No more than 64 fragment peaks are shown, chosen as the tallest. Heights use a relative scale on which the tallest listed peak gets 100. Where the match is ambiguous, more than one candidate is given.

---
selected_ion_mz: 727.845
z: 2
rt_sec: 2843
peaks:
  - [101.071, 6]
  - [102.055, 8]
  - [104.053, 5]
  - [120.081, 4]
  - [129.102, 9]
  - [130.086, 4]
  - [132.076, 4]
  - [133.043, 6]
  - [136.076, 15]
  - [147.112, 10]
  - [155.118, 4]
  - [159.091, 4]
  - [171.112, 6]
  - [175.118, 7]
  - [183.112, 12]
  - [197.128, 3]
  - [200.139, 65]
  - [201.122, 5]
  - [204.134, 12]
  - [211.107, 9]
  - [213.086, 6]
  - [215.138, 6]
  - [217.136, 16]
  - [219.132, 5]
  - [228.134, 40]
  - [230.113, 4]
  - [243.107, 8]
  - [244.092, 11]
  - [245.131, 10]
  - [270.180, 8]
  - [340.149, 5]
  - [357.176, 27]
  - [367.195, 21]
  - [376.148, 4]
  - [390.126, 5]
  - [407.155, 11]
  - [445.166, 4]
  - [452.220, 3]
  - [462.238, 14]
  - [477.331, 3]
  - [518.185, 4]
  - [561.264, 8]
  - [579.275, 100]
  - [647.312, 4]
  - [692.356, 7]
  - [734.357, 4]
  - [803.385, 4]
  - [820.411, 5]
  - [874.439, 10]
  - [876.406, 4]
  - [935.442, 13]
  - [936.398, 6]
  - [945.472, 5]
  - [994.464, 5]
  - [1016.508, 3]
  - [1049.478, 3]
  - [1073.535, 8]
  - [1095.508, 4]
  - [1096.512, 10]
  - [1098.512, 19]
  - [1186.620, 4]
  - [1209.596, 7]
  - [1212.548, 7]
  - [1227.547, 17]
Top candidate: NLEYDQIPDYGK
Assignment confidence: 99%
Modified residues: none
Intensity explained: 66%
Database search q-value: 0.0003
From protein: non-specific serine/threonine protein kinase (LOC116294906, A0A6P8HT96)
Residues the ladder does not order: N1-L2, P8-D9
Annotated peaks:
147.112,y1
204.134,y2
367.195,y3
579.275,y5
692.356,y6
820.411,y7
935.442,y8
1098.512,y9
1227.547,y10
228.134,b2
357.176,b3
876.406,b7
129.102,y1-H2O
130.086,y1-NH3
561.264,y5-H2O
803.385,y7-NH3
211.107,b2-NH3
340.149,b3-NH3
200.139,a2
213.086,PD internal
244.092,DQ internal
376.148,PDY internal
407.155,YDQ internal
101.071,imm(Q)
102.055,imm(E)
136.076,imm(Y)

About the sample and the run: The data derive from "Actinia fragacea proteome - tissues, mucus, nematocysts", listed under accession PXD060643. In terms of species, the sample is from Actinia fragacea. Conditions of this sample: material: nematocysts; extract: SDT buffer protein extract, trypsin digest. The digest was prepared with trypsin. Measured on Q Exactive HF.